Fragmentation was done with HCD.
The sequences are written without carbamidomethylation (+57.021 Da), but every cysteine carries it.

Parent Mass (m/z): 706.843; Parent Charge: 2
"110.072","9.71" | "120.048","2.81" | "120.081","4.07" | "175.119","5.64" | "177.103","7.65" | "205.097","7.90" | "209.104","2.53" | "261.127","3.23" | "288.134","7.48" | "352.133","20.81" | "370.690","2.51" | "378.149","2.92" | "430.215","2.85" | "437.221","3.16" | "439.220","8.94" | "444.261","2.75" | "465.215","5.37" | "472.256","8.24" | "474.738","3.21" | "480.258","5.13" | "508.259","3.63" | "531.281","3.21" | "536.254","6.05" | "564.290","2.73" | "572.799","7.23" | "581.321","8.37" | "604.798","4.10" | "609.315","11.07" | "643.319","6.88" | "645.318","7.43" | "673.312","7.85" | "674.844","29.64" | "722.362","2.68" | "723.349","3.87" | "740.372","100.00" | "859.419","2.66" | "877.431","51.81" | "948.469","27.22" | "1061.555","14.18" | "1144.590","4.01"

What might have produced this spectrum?
GFM[Oxidation]LAHPYGFTR [very high, 99%]

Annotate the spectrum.
175.119 (y1); 480.258 (y4); 643.319 (y5); 740.372 (y6); 370.690 (y6++); 877.431 (y7); 439.220 (y7++); 948.469 (y8); 474.738 (y8++); 1061.555 (y9); 531.281 (y9++); 604.798 (y10++); 205.097 (b2); 352.133 (b3); 465.215 (b4); 536.254 (b5); 673.312 (b6); 722.362 (y6-H2O); 723.349 (y6-NH3); 859.419 (y7-H2O); 430.215 (y7-H2O++); 1144.590 (y10-CH4SO); 572.799 (y10-CH4SO++); 288.134 (b3-CH4SO); 472.256 (b5-CH4SO); 609.315 (b6-CH4SO); 177.103 (a2); 437.221 (a4); 508.259 (a5); 645.318 (a6); 674.844 (precursor-CH4SO++); 209.104 (internal AH); 261.127 (internal M[Oxidation]L); 110.072 (immonium H); 120.081 (immonium F)

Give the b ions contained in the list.
b2, b3, b4, b5 and b6.

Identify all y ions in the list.
y1, y4, y5, y6, y7, y8, y9 and y10.

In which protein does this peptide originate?
Pancreatic alpha-amylase (AMY2A, P04746), residues 341 to 352 (not unique: other genes encoding it, 4).

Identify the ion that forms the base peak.
m/z 740.372, ion y6, the last 6 residues (PYGFTR), charge 1+.